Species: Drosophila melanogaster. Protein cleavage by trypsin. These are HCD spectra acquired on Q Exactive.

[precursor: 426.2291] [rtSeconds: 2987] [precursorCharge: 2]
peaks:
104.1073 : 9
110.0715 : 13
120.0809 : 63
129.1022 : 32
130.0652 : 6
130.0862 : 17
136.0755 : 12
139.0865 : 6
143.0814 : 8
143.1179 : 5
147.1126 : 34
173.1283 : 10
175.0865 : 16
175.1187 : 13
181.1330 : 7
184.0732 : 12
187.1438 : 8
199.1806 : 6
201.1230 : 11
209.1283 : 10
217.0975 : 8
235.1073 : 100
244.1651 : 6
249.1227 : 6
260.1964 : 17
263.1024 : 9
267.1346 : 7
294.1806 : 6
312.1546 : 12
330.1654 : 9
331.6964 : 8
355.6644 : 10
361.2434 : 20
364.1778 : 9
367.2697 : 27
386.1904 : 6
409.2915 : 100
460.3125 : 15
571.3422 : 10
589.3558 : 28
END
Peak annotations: {"235.1073": "a2", "120.0809": "Imm-F", "147.1126": "y1", "129.1022": "y1-18", "589.3558": "y5", "361.2434": "y3", "260.1964": "y2", "130.0862": "y1-17", "460.3125": "y4", "312.1546": "int EVT-18", "201.1230": "int VT", "571.3422": "y5-18", "173.1283": "int VT-28", "263.1024": "b2", "330.1654": "int EVT"}
Putative peptide: DFEVTLK
Estimated probability: 99%
Modifications: none; Monoisotopic mass: 850.4436 Da; Error: +0.0 ppm; Explained intensity: 55%; Backbone bonds with an ion: 5 of 6; Precursor neutral mass: 850.444 Da; Peptide ends: one end was not made by the enzyme; Residues whose order the peaks leave open: D1-F2